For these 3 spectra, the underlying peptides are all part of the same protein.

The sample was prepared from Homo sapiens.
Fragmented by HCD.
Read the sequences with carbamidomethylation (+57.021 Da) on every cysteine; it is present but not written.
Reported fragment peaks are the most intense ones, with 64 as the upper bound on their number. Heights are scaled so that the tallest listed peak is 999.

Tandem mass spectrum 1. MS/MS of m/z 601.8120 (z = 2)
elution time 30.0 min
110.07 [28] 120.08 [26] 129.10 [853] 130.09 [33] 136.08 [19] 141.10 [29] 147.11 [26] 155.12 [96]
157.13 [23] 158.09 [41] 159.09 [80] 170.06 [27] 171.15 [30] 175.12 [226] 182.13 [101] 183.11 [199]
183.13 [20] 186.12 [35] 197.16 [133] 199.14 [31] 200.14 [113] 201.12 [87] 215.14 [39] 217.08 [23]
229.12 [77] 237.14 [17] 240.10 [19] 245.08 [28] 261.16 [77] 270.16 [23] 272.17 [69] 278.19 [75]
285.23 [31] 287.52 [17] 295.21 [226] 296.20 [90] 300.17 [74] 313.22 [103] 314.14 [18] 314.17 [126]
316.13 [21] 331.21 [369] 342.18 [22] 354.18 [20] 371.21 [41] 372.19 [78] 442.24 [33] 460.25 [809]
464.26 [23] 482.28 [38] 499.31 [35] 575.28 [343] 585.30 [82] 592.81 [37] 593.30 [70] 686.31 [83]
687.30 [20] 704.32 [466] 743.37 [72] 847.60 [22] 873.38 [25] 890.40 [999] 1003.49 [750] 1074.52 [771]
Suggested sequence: KALWEDEGVR
Confidence in the match: 0.99
Runners-up: nothing close
Peak labels: 158.09 = y_1-NH3 | 159.09 = imm. W | 175.12 = y_1 | 182.13 = b_2-H2O | 183.11 = b_2-NH3 | 200.14 = b_2 | 217.08 = int ED-CO | 245.08 = int ED | 272.17 = int LW-CO | 285.23 = a_3 | 295.21 = b_3-H2O | 296.20 = b_3-NH3 | 300.17 = int LW | 313.22 = b_3 | 316.13 = int WE | 331.21 = y_3 | 371.21 = int ALW | 372.19 = b_6++ | 442.24 = y_4-H2O | 460.25 = y_4 | 482.28 = b_4-NH3 | 499.31 = b_4 | 575.28 = y_5 | 592.81 = precursor-H2O++ | 593.30 = precursor-NH3++ | 686.31 = y_6-H2O | 704.32 = y_6 | 743.37 = b_6 | 873.38 = y_7-NH3 | 890.40 = y_7 | 1003.49 = y_8 | 1074.52 = y_9

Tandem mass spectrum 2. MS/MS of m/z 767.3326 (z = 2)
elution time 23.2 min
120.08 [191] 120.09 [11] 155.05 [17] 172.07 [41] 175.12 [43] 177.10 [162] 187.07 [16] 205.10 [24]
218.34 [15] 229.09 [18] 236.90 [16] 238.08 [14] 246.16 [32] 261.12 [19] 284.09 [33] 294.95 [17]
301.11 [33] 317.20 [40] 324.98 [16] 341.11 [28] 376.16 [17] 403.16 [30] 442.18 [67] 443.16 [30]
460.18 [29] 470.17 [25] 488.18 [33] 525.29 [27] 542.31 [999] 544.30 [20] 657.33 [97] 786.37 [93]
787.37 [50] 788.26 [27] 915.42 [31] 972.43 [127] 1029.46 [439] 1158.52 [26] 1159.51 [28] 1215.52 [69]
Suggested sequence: GFNGEGGEEDPQAAR
Confidence in the match: 0.99
Runners-up: nothing close
Peak labels: 120.08 = imm. F | 172.07 = int NG | 175.12 = y_1 | 177.10 = a_2 | 187.07 = int GE | 205.10 = b_2 | 246.16 = y_2 | 301.11 = int NGE | 317.20 = y_3 | 376.16 = b_4 | 488.18 = b_5-NH3 | 525.29 = y_5-NH3 | 542.31 = y_5 | 657.33 = y_6 | 786.37 = y_7 | 915.42 = y_8 | 1029.46 = y_10 | 1215.52 = y_12

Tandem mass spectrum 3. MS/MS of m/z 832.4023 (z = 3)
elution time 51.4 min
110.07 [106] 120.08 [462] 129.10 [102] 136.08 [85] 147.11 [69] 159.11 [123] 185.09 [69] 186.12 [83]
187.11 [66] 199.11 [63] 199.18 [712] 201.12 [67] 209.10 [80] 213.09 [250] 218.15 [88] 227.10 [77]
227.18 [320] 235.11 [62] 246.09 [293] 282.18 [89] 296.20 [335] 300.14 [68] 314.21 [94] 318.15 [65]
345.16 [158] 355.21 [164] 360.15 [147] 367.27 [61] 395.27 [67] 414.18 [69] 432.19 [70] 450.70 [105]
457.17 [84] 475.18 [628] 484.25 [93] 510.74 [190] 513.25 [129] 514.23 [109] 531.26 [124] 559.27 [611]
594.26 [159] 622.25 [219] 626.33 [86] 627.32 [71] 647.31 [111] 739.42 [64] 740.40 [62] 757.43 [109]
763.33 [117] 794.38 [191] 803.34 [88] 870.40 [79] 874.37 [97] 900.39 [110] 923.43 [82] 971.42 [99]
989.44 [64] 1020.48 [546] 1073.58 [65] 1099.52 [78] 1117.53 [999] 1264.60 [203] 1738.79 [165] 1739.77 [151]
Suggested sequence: ILSVMNVPDFDFPPEFYEHAK
Confidence in the match: 0.99
Runners-up: nothing close
Peak labels: 110.07 = imm. H | 120.08 = imm. F | 129.10 = y_1-H2O | 136.08 = imm. Y | 147.11 = y_1 | 159.11 = int SV-CO | 185.09 = int PD-CO | 187.11 = int SV | 199.11 = int PE-CO | 199.18 = a_2 | 201.12 = y_2-NH3 | 209.10 = int HA | 213.09 = int PD | 218.15 = y_2 | 227.10 = int PE | 227.18 = b_2 | 246.09 = int MN | 296.20 = b_3-H2O | 300.14 = int SVM-H2O | 314.21 = b_3 | 318.15 = int SVM | 345.16 = int VMN | 355.21 = y_3 | 360.15 = int PDF | 395.27 = b_4-H2O | 432.19 = int SVMN | 475.18 = int PDFD | 484.25 = y_4 | 510.74 = y_8++ | 559.27 = y_9++ | 622.25 = int PDFDF | 647.31 = y_5 | 739.42 = b_7-H2O | 740.40 = b_7-NH3 | 757.43 = b_7 | 763.33 = int PPEFYE | 794.38 = y_6 | 803.34 = int PEFYEH | 923.43 = y_7 | 1020.48 = y_8 | 1099.52 = y_9-H2O | 1117.53 = y_9 | 1264.60 = y_10

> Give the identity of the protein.
Guanine nucleotide-binding protein G(s) subunit alpha isoforms short (GNAS, P63092).

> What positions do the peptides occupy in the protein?
GFNGEGGEEDPQAAR (67-81), ILSVMNVPDFDFPPEFYEHAK (131-151), KALWEDEGVR (151-160).

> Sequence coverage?
covered=45; length=394 residues; coverage=11%